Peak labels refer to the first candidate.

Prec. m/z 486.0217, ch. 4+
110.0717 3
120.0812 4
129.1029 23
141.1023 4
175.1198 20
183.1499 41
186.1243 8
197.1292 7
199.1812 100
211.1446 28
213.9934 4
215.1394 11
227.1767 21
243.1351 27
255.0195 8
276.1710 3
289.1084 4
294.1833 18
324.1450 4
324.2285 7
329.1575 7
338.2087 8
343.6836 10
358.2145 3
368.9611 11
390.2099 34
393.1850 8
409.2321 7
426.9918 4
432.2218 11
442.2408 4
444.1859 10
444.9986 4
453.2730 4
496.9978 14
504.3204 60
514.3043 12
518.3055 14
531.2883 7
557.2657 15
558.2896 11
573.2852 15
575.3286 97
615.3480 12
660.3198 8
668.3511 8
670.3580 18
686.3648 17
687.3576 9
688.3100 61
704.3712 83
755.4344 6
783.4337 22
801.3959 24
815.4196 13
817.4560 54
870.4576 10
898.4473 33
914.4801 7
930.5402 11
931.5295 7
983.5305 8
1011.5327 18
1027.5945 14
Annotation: 175.1198 [y1], 390.2099 [y3], 518.3055 [y4], 575.3286 [y5], 704.3712 [y6], 817.4560 [y7], 409.2321 [y7²⁺], 930.5402 [y8], 1027.5945 [y9], 514.3043 [y9²⁺], 227.1767 [b2], 670.3580 [b6], 783.4337 [b7], 914.4801 [b8], 1011.5327 [b9], 686.3648 [y6-H2O], 343.6836 [y6-H2O²⁺], 199.1812 [a2], 183.1499 [int(PL-CO)], 186.1243 [int(GK)], 211.1446 [int(PL)], 215.1394 [int(LE-CO)], 243.1351 [int(LE)], 324.2285 [int(PLL)], 329.1575 [int(DGR)], 442.2408 [int(IDGR)], 444.1859 [int(DGRD)], 453.2730 [int(PLLE)]
Possible sequences:
1) IIDGRDLMPLLEGKSQR 0.99
PTMs: none
Error: +3.3 ppm
Explained intensity: 61%
Protein: Steryl-sulfatase (STS, P08842)
Residues: 420-436

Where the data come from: The sample was obtained from Homo sapiens. Proteolysis was carried out with trypsin. Fragmentation method: HCD.